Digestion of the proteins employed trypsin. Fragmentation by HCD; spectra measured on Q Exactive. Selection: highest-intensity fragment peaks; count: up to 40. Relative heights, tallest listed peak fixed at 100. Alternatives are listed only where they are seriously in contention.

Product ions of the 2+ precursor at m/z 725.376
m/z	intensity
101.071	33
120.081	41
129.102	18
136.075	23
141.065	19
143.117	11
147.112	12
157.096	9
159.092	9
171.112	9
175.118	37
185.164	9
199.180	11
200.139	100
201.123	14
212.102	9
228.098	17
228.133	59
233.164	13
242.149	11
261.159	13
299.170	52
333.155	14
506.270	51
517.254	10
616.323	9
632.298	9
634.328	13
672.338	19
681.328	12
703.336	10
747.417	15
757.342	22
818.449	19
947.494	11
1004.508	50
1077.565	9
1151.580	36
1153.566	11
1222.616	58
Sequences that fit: {"[Carbamidomethyl]-AVAFGEALQPSFR": "70%"}
Fragment annotation: 101.071 a1, 120.081 imm(F), 143.117 internal-VA-28, 171.112 internal-VA, 175.118 y1, 200.139 a2, 228.133 b2, 242.149 internal-LQ, 299.170 b3, 506.270 y4, 616.323 y5-18, 632.298 b6, 634.328 y5, 703.336 b7, 747.417 y6, 818.449 y7, 947.494 y8, 1004.508 y9, 1151.580 y10, 1222.616 y11